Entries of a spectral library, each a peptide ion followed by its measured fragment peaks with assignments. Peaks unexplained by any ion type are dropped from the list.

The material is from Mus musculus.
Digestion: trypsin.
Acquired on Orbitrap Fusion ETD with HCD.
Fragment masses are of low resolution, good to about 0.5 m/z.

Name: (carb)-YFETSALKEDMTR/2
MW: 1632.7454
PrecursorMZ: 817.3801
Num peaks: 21
175.1 457 y1
179.1 419 a1
207.0 677 b1
354.2 590 b2
407.2 520 y3
483.2 387 b3
522.4 349 y4
526.0 417 y9++
576.4 661 y10++
640.9 305 y11++
651.4 475 y5
714.6 856 y12++
779.4 999 y6
892.5 682 y7
893.5 342 y7 13C
963.5 670 y8
1050.6 968 y9
1051.5 400 y9 13C
1151.7 947 y10
1152.6 343 y10 13C
1280.6 621 y11
How sure: fairly high

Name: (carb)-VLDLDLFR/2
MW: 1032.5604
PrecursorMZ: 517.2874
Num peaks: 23
143.1 487 b1
157.1 25 y1-H2O
175.1 137 y1
239.2 23 b2-NH3
256.2 89 b2
305.2 53 y2-NH3
322.2 80 y2
354.2 21 b3-NH3
371.2 66 b3
435.3 333 y3
436.3 57 y3 13C
533.4 21 y4-NH3
550.4 342 y4
551.4 75 y4 13C
663.5 531 y5
664.4 145 y5 13C
760.4 26 y6-H2O
761.5 30 y6-NH3
778.5 999 y6
779.5 315 y6 13C
873.5 33 y7-H2O
891.6 751 y7
892.6 281 y7 13C
How sure: fairly high